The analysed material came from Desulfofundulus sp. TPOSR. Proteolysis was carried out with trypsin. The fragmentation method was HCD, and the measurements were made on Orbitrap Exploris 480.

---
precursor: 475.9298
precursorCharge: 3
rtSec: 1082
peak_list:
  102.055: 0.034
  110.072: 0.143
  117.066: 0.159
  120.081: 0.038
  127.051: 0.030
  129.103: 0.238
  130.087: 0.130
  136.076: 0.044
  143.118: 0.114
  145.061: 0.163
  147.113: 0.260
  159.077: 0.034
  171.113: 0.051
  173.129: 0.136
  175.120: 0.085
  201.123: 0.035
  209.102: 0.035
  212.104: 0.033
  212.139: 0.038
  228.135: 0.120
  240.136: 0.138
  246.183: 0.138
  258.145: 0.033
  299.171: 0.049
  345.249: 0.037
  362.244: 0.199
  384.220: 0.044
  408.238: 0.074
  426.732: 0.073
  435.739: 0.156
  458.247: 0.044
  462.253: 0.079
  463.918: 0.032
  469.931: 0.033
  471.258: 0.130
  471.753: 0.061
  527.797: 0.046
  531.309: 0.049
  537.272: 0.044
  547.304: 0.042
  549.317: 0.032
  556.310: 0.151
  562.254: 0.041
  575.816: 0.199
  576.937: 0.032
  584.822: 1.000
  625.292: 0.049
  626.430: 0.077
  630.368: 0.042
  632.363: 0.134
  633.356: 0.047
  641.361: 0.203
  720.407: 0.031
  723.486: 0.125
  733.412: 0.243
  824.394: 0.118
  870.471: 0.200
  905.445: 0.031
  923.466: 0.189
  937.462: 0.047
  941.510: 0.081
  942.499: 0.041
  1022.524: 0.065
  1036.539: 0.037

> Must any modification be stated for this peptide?
Negative.

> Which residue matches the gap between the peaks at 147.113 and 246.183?
Observed difference: 99.070. Matching residue: valine (V). Residue mass: 99.068.

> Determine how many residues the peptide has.
Residue count: 15.

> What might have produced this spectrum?
GSLGGLAHTTGEVVK, probability 0.99

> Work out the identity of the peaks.
y12²⁺ at 584.822, y1 at 147.113, y7 at 733.412, y1-H2O at 129.103, y13²⁺ at 641.361, y8 at 870.471, y12-H2O²⁺ at 575.816, b2 at 145.061, a2 at 117.066, y8²⁺ at 435.739, b7 at 556.310, imm. H at 110.072, y2 at 246.183, b3-H2O at 240.136, y3²⁺ at 173.129, y6 at 632.363, y1-NH3 at 130.087, y9²⁺ at 471.258, int. LGG at 228.135, int. LG-CO at 143.118, y9 at 941.510, y9-H2O²⁺ at 462.253, y8-H2O²⁺ at 426.732, int. LG at 171.113, int. GGLA at 299.171, y10²⁺ at 527.797, y11-H2O²⁺ at 547.304, y3 at 345.249, int. AH at 209.102, int. SL at 201.123, imm. E at 102.055, int. TG at 159.077, parent-H2O³⁺ at 469.931, b3 at 258.145, b2-H2O at 127.051

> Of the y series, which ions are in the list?
y1, y2, y3, y6, y7, y8, y9, y10, y12 and y13.

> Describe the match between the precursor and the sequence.
Calculated m/z 475.9281 implies an error of +3.7 ppm.